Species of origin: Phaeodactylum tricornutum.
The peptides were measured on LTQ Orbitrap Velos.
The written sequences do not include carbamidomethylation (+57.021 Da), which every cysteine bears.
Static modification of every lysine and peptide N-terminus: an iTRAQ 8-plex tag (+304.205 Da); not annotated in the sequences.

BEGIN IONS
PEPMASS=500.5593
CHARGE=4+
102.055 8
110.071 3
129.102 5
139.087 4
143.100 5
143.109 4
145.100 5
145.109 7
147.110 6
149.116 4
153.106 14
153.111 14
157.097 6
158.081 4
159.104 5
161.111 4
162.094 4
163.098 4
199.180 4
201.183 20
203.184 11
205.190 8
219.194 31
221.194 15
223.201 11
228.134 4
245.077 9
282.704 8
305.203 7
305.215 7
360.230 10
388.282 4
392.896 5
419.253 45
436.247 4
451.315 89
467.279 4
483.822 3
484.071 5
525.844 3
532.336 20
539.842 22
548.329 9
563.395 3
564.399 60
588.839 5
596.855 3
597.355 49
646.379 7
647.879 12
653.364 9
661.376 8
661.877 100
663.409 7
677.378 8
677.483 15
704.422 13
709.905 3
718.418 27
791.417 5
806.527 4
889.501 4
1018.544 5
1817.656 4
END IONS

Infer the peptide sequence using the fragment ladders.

The neutral mass is 1998.208 Da for the 4+ precursor at m/z 500.5593.

y series, reading in from the C-terminus, initial value water plus a proton (19.018):
y1 451.315: +432.297 = K(+304.21)
y2 564.399: +113.084 = L/I
y3 677.483: +113.084 = L/I
y4 806.527: +129.044 = E
MH+ minus the last y ion: 1192.69 = unidentified residues

Series: b; read from: N-terminus; start: a proton (1.007):
b1 419.253: +418.246 = N with the terminal +304.21
b2 532.336: +113.083 = L/I
b3 646.379: +114.043 = N

Joining the ladders at b 646.379 and y 806.527: 547.32 = perhaps D + K(+304.21) (order unknown)

What the steps support is NLN[gap 547.32]ELLK; they leave the rest open. Mass does not tell L from I, so L stands for either.

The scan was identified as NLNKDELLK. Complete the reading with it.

Gap 547.32 -> K[+304.2054]D (547.327)
Peptide mass: 1998.224 Da (calculated).

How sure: very strong
Ions assigned:
b6²⁺	661.877
y1	451.315
y2	564.399
b5²⁺	597.355
b1	419.253
b7²⁺	718.418
b4²⁺	539.842
b2	532.336
y3	677.483
b6-NH3²⁺	653.364
int. DE	245.077
int. KD	548.329
y2²⁺	282.704
immonium E	102.055
int. KDE	677.378
b3	646.379
whole tag	305.215
int. NKDE	791.417
b5-NH3²⁺	588.839
int. LN	228.134
y4	806.527
b7-NH3²⁺	709.905